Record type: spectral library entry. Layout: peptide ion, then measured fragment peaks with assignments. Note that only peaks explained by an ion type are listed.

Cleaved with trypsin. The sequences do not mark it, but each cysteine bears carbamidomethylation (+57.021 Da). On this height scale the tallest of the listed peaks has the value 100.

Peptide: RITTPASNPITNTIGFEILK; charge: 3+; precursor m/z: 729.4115
MZ 120.081 INT 23 <imm F>, MZ 129.102 INT 15 <y1-H2O>, MZ 130.086 INT 4 <y1-NH3>,
MZ 147.113 INT 16 <y1>, MZ 169.097 INT 3 <internal-PA>, MZ 171.112 INT 3 <internal-IG>,
MZ 183.149 INT 26 <internal-PI-CO>, MZ 197.129 INT 4 <internal-IT-H2O>, MZ 205.097 INT 5 <internal-GF>,
MZ 211.144 INT 6 <internal-PI>, MZ 215.138 INT 4 <internal-IT>, MZ 216.098 INT 4 <internal-TN>,
MZ 243.133 INT 6 <internal-EI>, MZ 260.197 INT 6 <y2>, MZ 285.173 INT 5 <b5++>,
MZ 320.691 INT 4 <b6++>, MZ 325.188 INT 4 <internal-NPI>, MZ 412.223 INT 5 <b8-H2O++>,
MZ 469.754 INT 6 <b9++>, MZ 472.288 INT 11 <b4>, MZ 576.821 INT 4 <b11++>,
MZ 640.372 INT 9 <b6>, MZ 675.854 INT 4 <b13-NH3++>, MZ 706.412 INT 23 <y6>,
MZ 709.398 INT 17 <b7-H2O>, MZ 727.409 INT 13 <b7>, MZ 813.456 INT 7 <a8>,
MZ 819.496 INT 16 <y7>, MZ 841.451 INT 100 <b8>, MZ 920.539 INT 5 <y8>,
MZ 1034.582 INT 5 <y9>, MZ 1118.611 INT 6 <y10-NH3>, MZ 1135.636 INT 45 <y10>
How sure: confident, 99%

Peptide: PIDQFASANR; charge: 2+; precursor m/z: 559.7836
MZ 120.081 INT 2 <imm F>, MZ 158.093 INT 2 <y1-NH3>, MZ 175.119 INT 16 <y1>,
MZ 183.149 INT 93 <a2>, MZ 201.123 INT 16 <internal-ID-CO>, MZ 211.144 INT 19 <b2>,
MZ 229.118 INT 4 <internal-ID>, MZ 244.093 INT 8 <internal-DQ>, MZ 272.134 INT 2 <y2-NH3>,
MZ 289.162 INT 1 <y2>, MZ 326.170 INT 18 <b3>, MZ 360.198 INT 4 <y3>,
MZ 391.160 INT 2 <internal-DQF>, MZ 426.234 INT 1 <a4>, MZ 430.204 INT 1 <y4-NH3>,
MZ 447.231 INT 13 <y4>, MZ 454.229 INT 6 <b4>, MZ 518.271 INT 28 <y5>,
MZ 601.297 INT 1 <b5>, MZ 665.335 INT 33 <y6>, MZ 775.383 INT 4 <y7-H2O>,
MZ 776.366 INT 12 <y7-NH3>, MZ 793.394 INT 37 <y7>, MZ 890.408 INT 4 <y8-H2O>,
MZ 908.421 INT 100 <y8>, MZ 1004.474 INT 2 <y9-NH3>, MZ 1021.504 INT 26 <y9>
How sure: confident, 99%

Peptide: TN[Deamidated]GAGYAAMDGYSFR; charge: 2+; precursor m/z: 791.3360
MZ 120.081 INT 33 <imm F>, MZ 136.075 INT 7 <imm Y>, MZ 175.119 INT 25 <y1>,
MZ 186.087 INT 12 <internal-GAG>, MZ 189.086 INT 14 <a2>, MZ 199.071 INT 7 <b2-H2O>,
MZ 217.081 INT 43 <b2>, MZ 244.092 INT 11 <internal-N[Deamidated]GA>, MZ 256.092 INT 18 <b3-H2O>,
MZ 274.103 INT 100 <b3>, MZ 301.114 INT 12 <internal-N[Deamidated]GAG>, MZ 305.160 INT 19 <y2-NH3>,
MZ 317.145 INT 15 <a4>, MZ 322.187 INT 15 <y2>, MZ 327.129 INT 10 <b4-H2O>,
MZ 345.139 INT 14 <b4>, MZ 384.150 INT 28 <b5-H2O>, MZ 402.158 INT 4 <b5>,
MZ 409.218 INT 28 <y3>, MZ 572.283 INT 13 <y4>, MZ 590.757 INT 3 <y10++>,
MZ 629.302 INT 96 <y5>, MZ 744.329 INT 54 <y6>, MZ 782.325 INT 3 <precursor-H2O++>,
MZ 782.825 INT 4 <precursor-NH3++>, MZ 1180.505 INT 32 <y10>, MZ 1237.528 INT 64 <y11>,
MZ 1308.559 INT 7 <y12>, MZ 1365.587 INT 10 <y13>
How sure: confident, 98%